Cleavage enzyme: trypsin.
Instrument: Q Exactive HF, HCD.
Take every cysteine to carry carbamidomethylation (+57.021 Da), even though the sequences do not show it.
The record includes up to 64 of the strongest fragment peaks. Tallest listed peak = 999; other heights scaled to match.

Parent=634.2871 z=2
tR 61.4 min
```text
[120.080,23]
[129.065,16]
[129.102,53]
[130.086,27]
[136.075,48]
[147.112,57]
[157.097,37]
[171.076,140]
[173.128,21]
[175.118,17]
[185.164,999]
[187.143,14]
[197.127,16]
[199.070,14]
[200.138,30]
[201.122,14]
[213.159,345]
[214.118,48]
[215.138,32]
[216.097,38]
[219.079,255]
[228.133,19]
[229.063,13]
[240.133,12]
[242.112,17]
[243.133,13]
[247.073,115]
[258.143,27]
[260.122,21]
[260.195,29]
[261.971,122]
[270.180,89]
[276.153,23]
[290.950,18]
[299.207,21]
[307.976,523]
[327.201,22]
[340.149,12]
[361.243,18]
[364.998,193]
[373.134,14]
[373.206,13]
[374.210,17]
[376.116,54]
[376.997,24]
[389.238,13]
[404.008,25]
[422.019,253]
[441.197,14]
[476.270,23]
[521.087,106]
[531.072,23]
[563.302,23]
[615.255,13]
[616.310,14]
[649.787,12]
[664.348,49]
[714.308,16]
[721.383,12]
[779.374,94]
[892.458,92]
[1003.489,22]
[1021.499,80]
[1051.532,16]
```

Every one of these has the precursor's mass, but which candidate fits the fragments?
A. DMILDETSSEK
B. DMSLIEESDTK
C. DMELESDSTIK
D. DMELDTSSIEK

DMELDTSSIEK, option D. Series b and y, matched ions: 4 for A, 3 for B, 9 for C and 11 for D.

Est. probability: 0.99
Peak assignments:
a2	219.079
b2	247.073
y7	779.374
y8	892.458
y9	1021.499
y1	147.112
b3	376.116
y1-H2O	129.102
y6	664.348
y1-NH3	130.086
y2-H2O	258.143
y4	476.270
y2	276.153
y5	563.302
y9-H2O	1003.489
b2-H2O	229.063
y3	389.238